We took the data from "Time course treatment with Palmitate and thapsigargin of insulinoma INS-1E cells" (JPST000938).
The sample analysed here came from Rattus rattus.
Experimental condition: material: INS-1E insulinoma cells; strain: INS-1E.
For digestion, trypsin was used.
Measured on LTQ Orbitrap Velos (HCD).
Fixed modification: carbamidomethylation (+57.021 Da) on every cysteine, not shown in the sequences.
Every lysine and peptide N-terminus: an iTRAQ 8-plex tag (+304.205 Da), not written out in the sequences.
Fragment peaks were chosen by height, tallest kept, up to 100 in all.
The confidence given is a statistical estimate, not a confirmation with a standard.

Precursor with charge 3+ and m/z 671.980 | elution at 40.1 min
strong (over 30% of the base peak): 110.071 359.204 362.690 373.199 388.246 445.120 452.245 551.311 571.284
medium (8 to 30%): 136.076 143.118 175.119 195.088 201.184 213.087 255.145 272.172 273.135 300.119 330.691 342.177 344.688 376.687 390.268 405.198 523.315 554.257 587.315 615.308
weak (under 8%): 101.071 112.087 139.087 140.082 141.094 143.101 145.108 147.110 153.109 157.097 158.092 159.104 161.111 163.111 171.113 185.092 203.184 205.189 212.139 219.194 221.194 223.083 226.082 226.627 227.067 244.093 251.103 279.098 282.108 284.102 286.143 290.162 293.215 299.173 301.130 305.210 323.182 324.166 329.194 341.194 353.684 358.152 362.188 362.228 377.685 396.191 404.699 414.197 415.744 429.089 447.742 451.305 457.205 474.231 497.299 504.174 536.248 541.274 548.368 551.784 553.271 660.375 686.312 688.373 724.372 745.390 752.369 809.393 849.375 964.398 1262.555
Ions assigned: 101.071 = immonium Q, 110.071 = immonium H, 112.087 = immonium R-NH3, 136.076 = immonium Y, 143.118 = internal GI-CO, 157.097 = internal SP-CO, 158.092 = y1-NH3, 171.113 = internal GI, 175.119 = y1, 185.092 = internal SP, 195.088 = internal HG, 213.087 = internal DP, 244.093 = internal QD, 251.103 = internal DY-CO, 255.145 = y2-NH3, 272.172 = y2, 273.135 = internal YH-CO, 279.098 = internal DY, 282.108 = internal PDS-H2O, 286.143 = y5²⁺, 299.173 = internal GIQ, 300.119 = internal PDS, 301.130 = internal YH, 305.210 = tag ion, 341.194 = y3-H2O, 342.177 = y3-NH3, 358.152 = internal YHG, 359.204 = y3, 376.687 = b3²⁺, 396.191 = b4-H2O²⁺, 405.198 = b4²⁺, 414.197 = internal GIQD, 452.245 = b1, 457.205 = y4-NH3, 474.231 = y4, 551.311 = b2-CH4SO, 553.271 = y5-H2O, 554.257 = y5-NH3, 571.284 = y5, 587.315 = a2, 615.308 = b2, 686.312 = y6, 688.373 = b3-CH4SO, 724.372 = a3, 745.390 = b4-CH4SO, 752.369 = b3, 809.393 = b4, 849.375 = y7, 964.398 = y8, 1262.555 = y11
Candidate: M[+15.9949]YHGIQDYDPDSPR
Confidence: very strong, 99%
Modifications: oxidation on M1 | Theoretical neutral mass: 2012.9205 Da | Backbone bonds with an ion: 12 of 13 | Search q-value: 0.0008 | Protein: Phytanoyl-CoA dioxygenase, peroxisomal (Phyh, P57093) | Observed mass: 2012.918 Da | Residues the ladder does not order: I5-Q6